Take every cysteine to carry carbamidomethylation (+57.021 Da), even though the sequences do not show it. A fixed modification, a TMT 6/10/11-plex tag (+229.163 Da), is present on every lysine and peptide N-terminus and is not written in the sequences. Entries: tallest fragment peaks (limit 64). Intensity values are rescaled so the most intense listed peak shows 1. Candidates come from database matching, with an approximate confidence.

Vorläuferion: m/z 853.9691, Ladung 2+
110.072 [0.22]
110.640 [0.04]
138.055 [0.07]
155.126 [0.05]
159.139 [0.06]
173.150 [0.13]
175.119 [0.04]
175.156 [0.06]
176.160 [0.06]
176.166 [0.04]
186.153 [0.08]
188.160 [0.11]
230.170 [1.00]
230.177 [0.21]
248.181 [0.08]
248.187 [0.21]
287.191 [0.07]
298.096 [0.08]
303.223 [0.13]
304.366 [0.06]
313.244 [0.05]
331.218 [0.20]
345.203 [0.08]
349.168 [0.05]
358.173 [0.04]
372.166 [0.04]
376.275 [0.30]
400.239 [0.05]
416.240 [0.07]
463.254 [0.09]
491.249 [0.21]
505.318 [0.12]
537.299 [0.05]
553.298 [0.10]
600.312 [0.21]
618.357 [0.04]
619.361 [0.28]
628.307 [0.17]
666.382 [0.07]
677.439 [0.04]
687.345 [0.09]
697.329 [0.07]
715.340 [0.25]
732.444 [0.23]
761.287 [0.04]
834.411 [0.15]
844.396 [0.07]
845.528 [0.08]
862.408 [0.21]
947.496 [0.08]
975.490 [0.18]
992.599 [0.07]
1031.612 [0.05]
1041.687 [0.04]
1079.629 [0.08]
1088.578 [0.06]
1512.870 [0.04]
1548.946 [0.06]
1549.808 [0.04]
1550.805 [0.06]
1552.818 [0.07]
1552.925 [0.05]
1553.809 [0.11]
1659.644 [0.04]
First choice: TCHSFIINEK (99%)
Monoisotopic mass: 1705.9227 Da
Error: +0.5 ppm
Matched intensity: 64%
Bond coverage: 9 of 9
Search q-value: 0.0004
Annotated peaks:
* 110.07 = immonium H
* 230.17 = intact tag
* 298.10 = int(CH)
* 303.22 = a1
* 331.22 = b1
* 372.17 = int(HSF)
* 376.28 = y1
* 463.25 = a2
* 491.25 = b2
* 505.32 = y2
* 600.31 = a3
* 619.36 = y3
* 628.31 = b3
* 687.35 = a4
* 697.33 = b4-18
* 715.34 = b4
* 732.44 = y4
* 834.41 = a5
* 844.40 = b5-18
* 845.53 = y5
* 862.41 = b5
* 947.50 = a6
* 975.49 = b6
* 992.60 = y6
* 1079.63 = y7
* 1088.58 = b7

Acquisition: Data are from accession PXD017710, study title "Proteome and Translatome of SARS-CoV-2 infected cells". Organism of origin: Homo sapiens. Sample details: run type: fraction series; material: cells; fraction: 5. Proteolysis was carried out with trypsin. The peptide ions were fragmented by HCD; the mass spectrometer was Q Exactive HF.